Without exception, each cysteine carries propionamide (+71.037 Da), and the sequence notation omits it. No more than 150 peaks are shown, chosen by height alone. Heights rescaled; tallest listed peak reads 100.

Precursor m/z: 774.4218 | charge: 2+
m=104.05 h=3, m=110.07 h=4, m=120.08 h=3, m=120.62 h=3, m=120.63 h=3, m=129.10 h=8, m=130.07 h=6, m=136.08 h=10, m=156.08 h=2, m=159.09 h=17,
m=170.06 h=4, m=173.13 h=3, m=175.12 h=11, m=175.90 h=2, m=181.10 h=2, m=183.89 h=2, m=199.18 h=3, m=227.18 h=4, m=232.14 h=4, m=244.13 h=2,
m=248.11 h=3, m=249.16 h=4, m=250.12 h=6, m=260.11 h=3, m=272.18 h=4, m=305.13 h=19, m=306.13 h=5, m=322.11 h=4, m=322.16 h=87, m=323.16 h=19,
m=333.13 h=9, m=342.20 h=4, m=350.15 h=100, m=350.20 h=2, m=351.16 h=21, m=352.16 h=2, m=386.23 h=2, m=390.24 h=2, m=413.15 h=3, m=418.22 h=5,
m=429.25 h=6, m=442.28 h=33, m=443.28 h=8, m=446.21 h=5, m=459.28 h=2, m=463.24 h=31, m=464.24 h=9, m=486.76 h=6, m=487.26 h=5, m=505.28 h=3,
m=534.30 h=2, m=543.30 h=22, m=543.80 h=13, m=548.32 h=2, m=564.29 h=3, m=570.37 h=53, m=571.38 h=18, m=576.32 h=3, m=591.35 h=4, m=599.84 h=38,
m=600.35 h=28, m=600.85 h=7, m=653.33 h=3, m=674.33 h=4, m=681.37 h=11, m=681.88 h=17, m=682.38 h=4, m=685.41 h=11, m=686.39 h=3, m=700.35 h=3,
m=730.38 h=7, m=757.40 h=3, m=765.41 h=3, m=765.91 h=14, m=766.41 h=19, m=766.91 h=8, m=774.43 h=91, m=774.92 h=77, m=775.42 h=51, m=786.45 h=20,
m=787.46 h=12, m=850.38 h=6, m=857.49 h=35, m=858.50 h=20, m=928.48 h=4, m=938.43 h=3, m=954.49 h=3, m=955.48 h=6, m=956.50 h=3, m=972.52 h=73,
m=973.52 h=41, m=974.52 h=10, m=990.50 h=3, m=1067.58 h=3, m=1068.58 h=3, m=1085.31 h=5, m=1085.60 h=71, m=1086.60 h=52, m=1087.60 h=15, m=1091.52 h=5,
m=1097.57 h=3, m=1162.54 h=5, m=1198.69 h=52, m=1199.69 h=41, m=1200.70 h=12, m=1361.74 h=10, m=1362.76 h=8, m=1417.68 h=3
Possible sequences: {"WYILDATDKPLGR": "high, 99%"}
Modifications: none | Formula: C72H110N18O20 | Theoretical neutral mass: 1546.8144 Da | Mass error: +9.5 ppm | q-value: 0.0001 | Measured neutral mass: 1546.829 Da | Order not fixed by the main ion series: P10-L11
Fragment assignments: imm. Y at 136.08, imm. W at 159.09, y(1) at 175.12, internal-IL-28 at 199.18, internal-IL at 227.18, y(2) at 232.14, internal-DK at 244.13, a(2) at 322.16, a(2) iso1 at 323.16, internal-ILD at 342.20, b(2) at 350.15, b(2) iso1 at 351.16, b(2) iso2 at 352.16, internal-YIL at 390.24, y(8)^2+ at 429.25, y(4) at 442.28, y(4) iso1 at 443.28, b(3) at 463.24, b(3) iso1 at 464.24, y(9)^2+ at 486.76, y(9)^2+ iso1 at 487.26, y(10)-18^2+ at 534.30, y(10)^2+ at 543.30, y(10)^2+ iso1 at 543.80, y(5) at 570.37, y(5) iso1 at 571.38, b(4) at 576.32, y(11)^2+ at 599.84, y(11)^2+ iso1 at 600.35, y(11)^2+ iso2 at 600.85, y(12)^2+ at 681.37, y(12)^2+ iso1 at 681.88, y(12)^2+ iso2 at 682.38, y(6) at 685.41, parent-18^2+ at 765.41, parent-17^2+ at 765.91, parent-17^2+ iso1 at 766.41, parent-17^2+ iso2 at 766.91, y(7) at 786.45, y(7) iso1 at 787.46, y(8) at 857.49, y(8) iso1 at 858.50, y(9)-17 at 955.48, y(9) at 972.52, y(9) iso1 at 973.52, y(9) iso2 at 974.52, y(10)-18 at 1067.58, y(10)-17 at 1068.58, y(10) at 1085.60, y(10) iso1 at 1086.60, y(10) iso2 at 1087.60, y(11) at 1198.69, y(11) iso1 at 1199.69, y(11) iso2 at 1200.70, y(12) at 1361.74, y(12) iso1 at 1362.76

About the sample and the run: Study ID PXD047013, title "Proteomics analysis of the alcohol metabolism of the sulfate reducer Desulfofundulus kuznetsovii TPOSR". Species sampled: Desulfofundulus sp. TPOSR. Sample details: strain: TPOSR (DSM 110707); genome: GCF_011393055.1; material: cells; treatment: lactate (20 mM) as electron donor; time: mid-exponential phase. Proteolytic enzyme: trypsin. Spectra were recorded on Orbitrap Exploris 480 using HCD fragmentation.